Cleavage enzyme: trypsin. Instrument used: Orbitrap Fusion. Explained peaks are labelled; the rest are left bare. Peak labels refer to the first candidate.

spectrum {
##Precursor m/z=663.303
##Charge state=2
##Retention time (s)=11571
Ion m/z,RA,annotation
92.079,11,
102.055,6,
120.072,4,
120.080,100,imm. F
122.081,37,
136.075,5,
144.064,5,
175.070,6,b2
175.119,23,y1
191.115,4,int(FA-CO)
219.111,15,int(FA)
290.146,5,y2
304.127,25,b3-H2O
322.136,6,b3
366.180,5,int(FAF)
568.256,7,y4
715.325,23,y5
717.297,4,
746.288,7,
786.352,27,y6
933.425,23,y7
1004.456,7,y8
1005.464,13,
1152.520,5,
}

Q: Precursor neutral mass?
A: It is 1324.591 Da, since (m/z − 1.00728) × 2 gives that value.

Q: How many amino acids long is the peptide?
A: A total of 11 residues.

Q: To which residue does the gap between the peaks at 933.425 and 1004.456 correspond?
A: The observed gap, 71.031, agrees with the residue mass of alanine (A), 71.037.

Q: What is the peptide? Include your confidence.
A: SSFAFAFFMDR, probability 99%

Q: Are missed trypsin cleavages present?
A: No site was missed.

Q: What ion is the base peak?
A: That's imm. F at m/z 120.080, in other words the immonium ion of phenylalanine.